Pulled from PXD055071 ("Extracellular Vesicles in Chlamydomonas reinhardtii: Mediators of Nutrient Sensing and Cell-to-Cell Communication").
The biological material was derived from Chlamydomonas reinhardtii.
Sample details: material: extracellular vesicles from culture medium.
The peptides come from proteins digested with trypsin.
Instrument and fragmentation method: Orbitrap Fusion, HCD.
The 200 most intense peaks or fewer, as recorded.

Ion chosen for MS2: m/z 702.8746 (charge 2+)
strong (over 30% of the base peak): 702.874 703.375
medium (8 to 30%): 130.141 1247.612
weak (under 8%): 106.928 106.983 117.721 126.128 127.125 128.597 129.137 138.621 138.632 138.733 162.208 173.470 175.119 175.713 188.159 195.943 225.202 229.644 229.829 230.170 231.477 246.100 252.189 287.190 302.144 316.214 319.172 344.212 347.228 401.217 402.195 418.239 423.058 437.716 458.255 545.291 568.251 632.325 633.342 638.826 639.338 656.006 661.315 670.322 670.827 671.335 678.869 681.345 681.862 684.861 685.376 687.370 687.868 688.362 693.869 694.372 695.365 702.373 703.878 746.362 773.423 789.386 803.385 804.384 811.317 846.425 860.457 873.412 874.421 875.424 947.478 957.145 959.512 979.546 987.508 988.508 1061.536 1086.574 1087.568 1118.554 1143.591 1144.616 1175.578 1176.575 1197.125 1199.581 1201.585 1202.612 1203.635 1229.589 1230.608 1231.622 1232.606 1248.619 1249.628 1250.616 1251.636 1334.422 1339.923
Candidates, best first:
1. [TMT6plex]-GGGGSSGGGAIVGSR - high
Calculated monoisotopic mass: 1403.7320 Da
Precursor mass error: +1.9 ppm
Share of listed intensity explained: 79%
Backbone bonds with an ion: 12 of 14
Source protein: Uncharacterized protein (CHLRE_06g256400v5, A0A2K3DME3)
Residues: 357-371
Neutral mass: 1403.735 Da
Annotation: 126.128 -> tag reporter, 127.125 -> tag reporter, 129.137 -> tag reporter, 130.141 -> tag reporter, 175.119 -> y1, 230.170 -> tag ion, 287.190 -> b1, 302.144 -> y3-NH3, 316.214 -> a2, 319.172 -> y3, 344.212 -> b2, 401.217 -> y4-NH3, 418.239 -> y4, 458.255 -> b4, 545.291 -> b5, 632.325 -> b6, 671.335 -> b7-H2O, 693.869 -> precursor-H2O^2+, 694.372 -> precursor-H2O^2+ isotope, 702.874 -> precursor^2+, 703.375 -> precursor^2+ isotope, 703.878 -> precursor^2+ 2nd isotope, 746.362 -> b8, 773.423 -> y9, 803.385 -> b9, 804.384 -> b9 isotope, 846.425 -> a10, 860.457 -> y10, 874.421 -> b10, 875.424 -> b10 isotope, 947.478 -> y11, 959.512 -> a11, 987.508 -> b11, 988.508 -> b11 isotope, 1061.536 -> y13, 1086.574 -> b12, 1087.568 -> b12 isotope, 1118.554 -> y14, 1143.591 -> b13, 1230.608 -> b14, 1231.622 -> b14 isotope